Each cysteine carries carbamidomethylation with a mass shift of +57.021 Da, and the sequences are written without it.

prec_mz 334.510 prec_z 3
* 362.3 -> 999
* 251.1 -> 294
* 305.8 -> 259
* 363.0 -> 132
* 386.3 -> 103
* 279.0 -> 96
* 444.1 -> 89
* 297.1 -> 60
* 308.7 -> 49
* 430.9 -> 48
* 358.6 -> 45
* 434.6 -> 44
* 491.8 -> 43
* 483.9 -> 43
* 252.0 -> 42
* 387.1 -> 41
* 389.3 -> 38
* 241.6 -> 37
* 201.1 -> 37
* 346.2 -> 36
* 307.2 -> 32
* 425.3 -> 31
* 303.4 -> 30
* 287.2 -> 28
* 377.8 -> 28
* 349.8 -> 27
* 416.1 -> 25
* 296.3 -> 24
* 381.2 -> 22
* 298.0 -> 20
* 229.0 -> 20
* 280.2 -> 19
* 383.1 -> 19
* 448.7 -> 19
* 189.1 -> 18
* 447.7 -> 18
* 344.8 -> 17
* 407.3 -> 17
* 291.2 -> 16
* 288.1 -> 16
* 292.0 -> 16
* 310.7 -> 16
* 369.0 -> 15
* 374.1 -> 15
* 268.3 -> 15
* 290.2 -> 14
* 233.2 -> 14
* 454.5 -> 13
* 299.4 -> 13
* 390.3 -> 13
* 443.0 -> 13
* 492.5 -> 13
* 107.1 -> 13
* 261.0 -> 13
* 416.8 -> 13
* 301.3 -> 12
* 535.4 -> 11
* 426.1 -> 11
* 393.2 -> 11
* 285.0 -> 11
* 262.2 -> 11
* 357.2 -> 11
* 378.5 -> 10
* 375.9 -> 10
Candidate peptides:
- DYLQRHLG - 99%
Modifications: none; Elemental formula: C44H68N14O13; Calculated mass: 1000.5090 Da; Intensity explained: 54%; Bond coverage: 4 of 7; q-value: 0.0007; Organism: Schizosaccharomyces pombe; Observed mass: 1000.508 Da
Peak identities: 241.6 = y(4)^2+ | 251.1 = a(2) | 279.0 = b(2) | 305.8 = y(5)^2+ | 362.3 = y(6)^2+ | 444.1 = y(7)^2+

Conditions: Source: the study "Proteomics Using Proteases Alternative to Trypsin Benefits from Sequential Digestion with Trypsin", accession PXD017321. Origin (species): Schizosaccharomyces pombe OY26. Sample conditions: strain: oy26; material: whole cell lysate; extract: in-gel digest with AspN. Digestion of the proteins employed Asp-N. Acquired on LTQ Orbitrap Elite with CID. The fragment scans are low resolution (about ±0.5 m/z).